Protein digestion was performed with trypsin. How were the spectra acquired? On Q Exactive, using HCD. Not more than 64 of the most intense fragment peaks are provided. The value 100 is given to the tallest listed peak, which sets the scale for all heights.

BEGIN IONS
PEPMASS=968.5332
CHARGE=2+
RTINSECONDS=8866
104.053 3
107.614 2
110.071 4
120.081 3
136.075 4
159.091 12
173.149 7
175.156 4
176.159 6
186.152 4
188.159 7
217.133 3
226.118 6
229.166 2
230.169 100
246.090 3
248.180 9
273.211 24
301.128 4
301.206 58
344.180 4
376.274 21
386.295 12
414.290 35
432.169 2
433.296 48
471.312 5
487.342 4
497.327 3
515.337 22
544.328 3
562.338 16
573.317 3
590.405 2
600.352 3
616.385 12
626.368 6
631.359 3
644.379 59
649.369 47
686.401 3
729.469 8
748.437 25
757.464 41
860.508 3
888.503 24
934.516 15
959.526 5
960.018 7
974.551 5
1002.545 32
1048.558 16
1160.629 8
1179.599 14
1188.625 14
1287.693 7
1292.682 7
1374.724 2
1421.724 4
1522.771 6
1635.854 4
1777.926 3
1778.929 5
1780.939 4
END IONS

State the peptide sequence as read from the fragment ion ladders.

Precursor at m/z 968.5332 and 2+, hence neutral mass 1935.052 Da.

y series, C-terminal residue first, counted from water plus a proton (19.018):
y1 376.274: +357.256 = K(+229.16)
y2 433.296: +57.022 = G
y3 562.338: +129.042 = E
y4 649.369: +87.031 = S
y5 748.437: +99.068 = V
y6 934.516: +186.079 = W
y7 1048.558: +114.042 = N
y8 1179.599: +131.041 = M
y9 1292.682: +113.083 = L/I
y10 1421.724: +129.042 = E
y11 1522.771: +101.047 = T
y12 1635.854: +113.083 = L/I
MH+ exceeds the last y ion by 300.21, corresponding to A with the terminal +229.16

The b-ion series, read from the N-terminus, with a start of 1.007 (one proton):
b1 301.206: +300.199 = A with the terminal +229.16
b2 414.290: +113.084 = L/I
b3 515.337: +101.047 = T
b4 644.379: +129.042 = E
b5 757.464: +113.085 = L/I
b6 888.503: +131.039 = M
b7 1002.545: +114.042 = N
b8 1188.625: +186.080 = W
b9 1287.693: +99.068 = V
b10 1374.724: +87.031 = S
Subtract the last b ion from the whole peptide (MH+, less water): 543.32 = perhaps K(+229.16) + W (order unknown)

Assigned peptide [TMT6plex]-ALTELMNWVSEGK[TMT6plex], theoretical mass 1935.054 Da. These steps cannot tell L from I.

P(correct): 99%
Peak assignments:
Imm-M: 104.05
Imm-W: 159.09
tag ion: 230.17
MN internal: 246.09
a1: 273.21
NW internal: 301.13
b1: 301.21
LTE internal: 344.18
y1: 376.27
a2: 386.30
b2: 414.29
MNW internal: 432.17
y2: 433.30
a3: 487.34
b3-18: 497.33
b3: 515.34
y3-18: 544.33
y3: 562.34
a4: 616.39
b4-18: 626.37
y4-18: 631.36
b4: 644.38
y4: 649.37
a5: 729.47
y5: 748.44
b5: 757.46
a6: 860.51
b6: 888.50
y6: 934.52
parent-18(2+): 959.53
parent-17(2+): 960.02
a7: 974.55
b7: 1002.55
y7: 1048.56
a8: 1160.63
y8: 1179.60
b8: 1188.63
b9: 1287.69
y9: 1292.68
b10: 1374.72
y10: 1421.72
y11: 1522.77
y12: 1635.85